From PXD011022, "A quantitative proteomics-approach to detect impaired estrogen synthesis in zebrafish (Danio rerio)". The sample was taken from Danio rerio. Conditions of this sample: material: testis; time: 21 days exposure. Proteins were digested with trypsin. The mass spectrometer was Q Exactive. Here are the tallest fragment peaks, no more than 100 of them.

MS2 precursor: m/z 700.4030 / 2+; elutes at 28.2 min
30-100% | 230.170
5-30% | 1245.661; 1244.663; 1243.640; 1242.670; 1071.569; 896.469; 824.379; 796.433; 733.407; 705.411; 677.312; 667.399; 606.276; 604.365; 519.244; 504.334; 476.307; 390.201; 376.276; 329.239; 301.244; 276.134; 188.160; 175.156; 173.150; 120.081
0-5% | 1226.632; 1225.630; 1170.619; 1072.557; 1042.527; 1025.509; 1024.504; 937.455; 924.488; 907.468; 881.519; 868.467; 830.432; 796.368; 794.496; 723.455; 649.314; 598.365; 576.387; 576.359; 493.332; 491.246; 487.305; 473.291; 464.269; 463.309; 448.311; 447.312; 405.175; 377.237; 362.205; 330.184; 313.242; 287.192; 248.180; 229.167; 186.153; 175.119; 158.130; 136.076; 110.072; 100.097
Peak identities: y1 +K[+229.1629] (376.276), y2 +Q (504.334), y3 +Y (667.399), y4 +E (796.433), y6 +FQ (1071.569), b1 +[+229.1629]-V (329.239), b2 +F (476.307), b3 +Q (604.365), b4 +E (733.407), b5 +Y (896.469), y2-NH3 (487.305), y5-NH3 (907.468), a1 (301.244), a2 (448.311), a4 (705.411), internal-FQE (405.175), imm(F) (120.081), imm(Y) (136.076), tag ion (230.170)
Best match: [+229.1629]-VFQEYQK[+229.1629] 99%
PTMs: a TMT 6/10/11-plex tag on the N-terminus and a TMT 6/10/11-plex tag on K7 | Theoretical neutral mass: 1398.7913 Da | Share of listed intensity explained: 58% | Taxon: Danio rerio | Measured neutral mass: 1398.791 Da